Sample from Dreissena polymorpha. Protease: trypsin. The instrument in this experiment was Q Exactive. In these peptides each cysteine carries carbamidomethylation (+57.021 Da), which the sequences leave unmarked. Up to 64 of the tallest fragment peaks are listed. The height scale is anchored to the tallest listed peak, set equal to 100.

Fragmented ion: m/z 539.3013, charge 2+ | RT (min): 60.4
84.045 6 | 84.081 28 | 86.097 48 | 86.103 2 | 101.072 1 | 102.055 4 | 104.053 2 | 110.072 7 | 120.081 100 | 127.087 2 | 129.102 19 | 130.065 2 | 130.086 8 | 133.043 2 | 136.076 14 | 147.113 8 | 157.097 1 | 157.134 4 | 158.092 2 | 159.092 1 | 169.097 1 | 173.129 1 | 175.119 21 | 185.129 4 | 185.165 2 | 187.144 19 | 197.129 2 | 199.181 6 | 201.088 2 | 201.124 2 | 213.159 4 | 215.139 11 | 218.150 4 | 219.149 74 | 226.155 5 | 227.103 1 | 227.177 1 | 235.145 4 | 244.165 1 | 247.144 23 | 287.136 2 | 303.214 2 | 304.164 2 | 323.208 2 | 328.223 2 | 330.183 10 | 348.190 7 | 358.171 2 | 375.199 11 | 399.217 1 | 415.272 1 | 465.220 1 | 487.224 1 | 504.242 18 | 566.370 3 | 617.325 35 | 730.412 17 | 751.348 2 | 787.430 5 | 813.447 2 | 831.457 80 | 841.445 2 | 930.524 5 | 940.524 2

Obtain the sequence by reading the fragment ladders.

The neutral mass of the precursor (m/z 539.3013, 2+) is 1076.588 Da.

Beginning at water plus a proton (19.018), read the y ions from the C-terminus:
y1 175.119: +156.101 = R
y2 304.164: +129.045 = E
y3 375.199: +71.035 = A
y4 504.242: +129.043 = E
y5 617.325: +113.083 = L/I
y6 730.412: +113.087 = L/I
y7 831.457: +101.045 = T
y8 930.524: +99.067 = V
MH+ minus the last y ion: 147.07 = F

Start at 1.007 (a proton) and follow the b series from the N-terminus:
b2 247.144: +246.137 = a gap that could be F + V
b3 348.190: +101.046 = T

Peptide match FVTLLEAER; calc. mass 1076.587 Da. The steps do not tell L from I, so the letters chosen there are not shown by the ladders.

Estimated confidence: very strong, 99%
Ions assigned: F immonium 120.081, y7 831.457, a2 219.149, L/I immonium 86.097, y5 617.325, b2 247.144, y1 175.119, internal-TL-CO 187.144, y4 504.242, y6 730.412, y3 375.199, internal-TL 215.139, b3-H2O 330.183, b3 348.190, internal-LL-CO 199.181, E-H2O immonium 84.045, y8 930.524, E immonium 102.055, internal-VT 201.124, internal-TLL 328.223, internal-TL-H2O 197.129, y2 304.164, y3-NH3 358.171, y1-NH3 158.092, y7-H2O 813.447, internal-EA 201.088, y2-NH3 287.136, internal-LL 227.177, internal-VT-CO 173.129